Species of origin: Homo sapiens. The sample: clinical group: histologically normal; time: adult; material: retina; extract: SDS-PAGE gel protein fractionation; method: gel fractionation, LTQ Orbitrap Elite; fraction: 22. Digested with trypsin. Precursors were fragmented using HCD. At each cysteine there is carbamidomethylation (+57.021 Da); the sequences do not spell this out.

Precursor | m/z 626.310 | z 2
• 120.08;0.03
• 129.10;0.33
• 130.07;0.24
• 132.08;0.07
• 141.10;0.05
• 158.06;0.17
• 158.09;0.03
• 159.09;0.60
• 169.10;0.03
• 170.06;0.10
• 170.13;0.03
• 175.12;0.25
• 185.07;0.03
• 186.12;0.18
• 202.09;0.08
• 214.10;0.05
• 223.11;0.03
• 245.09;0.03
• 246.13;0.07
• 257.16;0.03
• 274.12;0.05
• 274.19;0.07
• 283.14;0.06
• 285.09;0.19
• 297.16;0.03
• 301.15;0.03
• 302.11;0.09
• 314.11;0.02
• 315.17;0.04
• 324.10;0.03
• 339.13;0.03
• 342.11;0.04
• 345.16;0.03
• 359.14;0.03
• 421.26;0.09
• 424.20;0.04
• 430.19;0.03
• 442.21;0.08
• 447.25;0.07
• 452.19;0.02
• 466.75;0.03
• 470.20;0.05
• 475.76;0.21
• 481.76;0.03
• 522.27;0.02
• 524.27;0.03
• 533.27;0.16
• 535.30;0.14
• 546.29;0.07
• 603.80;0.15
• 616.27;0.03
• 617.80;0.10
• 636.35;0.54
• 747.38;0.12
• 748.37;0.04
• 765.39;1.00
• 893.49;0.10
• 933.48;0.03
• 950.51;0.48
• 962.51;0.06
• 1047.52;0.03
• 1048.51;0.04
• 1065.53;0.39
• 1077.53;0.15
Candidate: WDGKETNFVR - secure
Modifications: none | Intensity explained: 69% | Protein: Fatty acid-binding protein, brain (FABP7, O15540) | Protein positions: 98-107 | Order not fixed by the main ion series: none
Explained peaks: 120.08 imm. F, 158.09 y1-NH3, 159.09 imm. W, 175.12 y1, 186.12 internal-GK, 257.16 y2-NH3, 274.12 a2, 274.19 y2, 297.16 internal-GKE-H2O, 301.15 internal-DGK, 302.11 b2, 315.17 internal-GKE, 359.14 b3, 421.26 y3, 430.19 internal-DGKE, 447.25 y7++, 466.75 y8-H2O++, 470.20 b4-NH3, 475.76 y8++, 524.27 y9-H2O++, 533.27 y9++, 535.30 y4, 616.27 b5, 617.80 precursor-NH3++, 636.35 y5, 747.38 y6-H2O, 765.39 y6, 893.49 y7, 933.48 y8-NH3, 950.51 y8, 1047.52 y9-H2O, 1048.51 y9-NH3, 1065.53 y9